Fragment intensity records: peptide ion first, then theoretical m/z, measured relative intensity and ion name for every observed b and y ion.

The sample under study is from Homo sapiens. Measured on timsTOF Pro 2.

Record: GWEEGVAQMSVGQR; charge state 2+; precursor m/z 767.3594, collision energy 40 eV
244.108; 42 "b(2)" | 303.178; 21 "y(2)" | 360.199; 23 "y(3)" | 373.151; 26 "b(3)"
459.267; 26 "y(4)" | 502.193; 20 "b(4)" | 546.299; 20 "y(5)" | 559.215; 32 "b(5)"
658.283; 30 "b(6)" | 677.340; 74 "y(6)" | 729.320; 42 "b(7)" | 805.398; 57 "y(7)"
857.379; 11 "b(8)" | 876.436; 100 "y(8)" | 975.504; 34 "y(9)" | 988.419; 16 "b(9)"
1032.526; 41 "y(10)" | 1075.451; 7 "b(10)" | 1161.568; 28 "y(11)" | 1174.520; 6 "b(11)"
1290.611; 14 "y(12)"

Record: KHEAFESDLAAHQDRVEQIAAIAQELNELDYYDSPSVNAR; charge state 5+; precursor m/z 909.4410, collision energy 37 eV
322.180; 30 "y(6)++" | 360.199; 20 "y(3)" | 459.267; 11 "y(4)" | 466.241; 3 "b(4)"
504.741; 23 "y(9)++" | 546.299; 30 "y(5)" | 564.770; 26 "b(10)++" | 586.273; 42 "y(10)++"
600.288; 33 "b(11)++" | 643.352; 100 "y(6)" | 643.786; 21 "y(11)++" | 730.384; 45 "y(7)"
742.352; 23 "b(6)" | 764.849; 4 "y(13)++" | 790.360; 16 "b(14)++" | 821.871; 20 "y(14)++"
829.384; 18 "b(7)" | 845.411; 79 "y(8)" | 944.411; 14 "b(8)" | 982.466; 19 "b(17)++"
1008.474; 40 "y(9)" | 1042.482; 19 "y(18)++" | 1046.496; 19 "b(18)++" | 1170.061; 15 "y(21)++"
1171.538; 21 "y(10)" | 1174.075; 5 "b(21)++" | 1230.617; 14 "b(22)++" | 1266.135; 17 "b(23)++"
1286.565; 19 "y(11)" | 1330.165; 2 "b(24)++" | 1394.686; 16 "b(25)++" | 1399.649; 14 "y(12)"

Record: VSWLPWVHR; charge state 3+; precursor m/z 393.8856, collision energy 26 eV
312.178; 68 "y(2)" | 347.693; 62 "y(5)++" | 411.246; 51 "y(3)" | 597.326; 100 "y(4)"
694.378; 40 "y(5)" | 807.462; 62 "y(6)"

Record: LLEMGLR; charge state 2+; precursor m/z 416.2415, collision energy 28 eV
288.203; 21 "y(2)" | 345.224; 69 "y(3)" | 356.218; 22 "b(3)" | 476.265; 77 "y(4)"
544.280; 12 "b(5)" | 605.308; 93 "y(5)" | 718.392; 100 "y(6)"

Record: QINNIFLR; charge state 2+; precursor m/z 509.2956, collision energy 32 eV
242.150; 47 "b(2)" | 435.271; 49 "y(3)" | 548.355; 26 "y(4)" | 583.320; 39 "b(5)"
662.398; 57 "y(5)" | 776.441; 100 "y(6)" | 889.525; 27 "y(7)"

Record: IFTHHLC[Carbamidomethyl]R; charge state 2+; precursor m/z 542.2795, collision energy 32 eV
448.234; 62 "y(3)" | 585.293; 100 "y(4)" | 722.352; 60 "y(5)" | 823.399; 94 "y(6)"
970.468; 42 "y(7)"

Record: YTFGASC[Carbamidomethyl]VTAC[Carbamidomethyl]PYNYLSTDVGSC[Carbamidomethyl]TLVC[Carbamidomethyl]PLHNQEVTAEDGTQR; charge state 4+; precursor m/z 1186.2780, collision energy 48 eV
388.680; 100 "y(7)++" | 404.225; 50 "y(3)" | 461.247; 52 "y(4)" | 469.208; 33 "b(4)"
540.245; 76 "b(5)" | 776.353; 58 "y(7)" | 877.401; 51 "y(8)" | 886.376; 60 "b(8)"
927.924; 79 "y(16)++" | 977.458; 71 "y(17)++" | 987.424; 21 "b(9)" | 1034.000; 49 "y(18)++"
1058.461; 85 "b(10)" | 1164.539; 53 "y(20)++" | 1218.492; 49 "b(11)" | 1236.566; 33 "y(22)++"
1286.100; 58 "y(23)++" | 1394.137; 46 "y(25)++" | 1437.653; 14 "y(26)++" | 1494.195; 43 "y(27)++"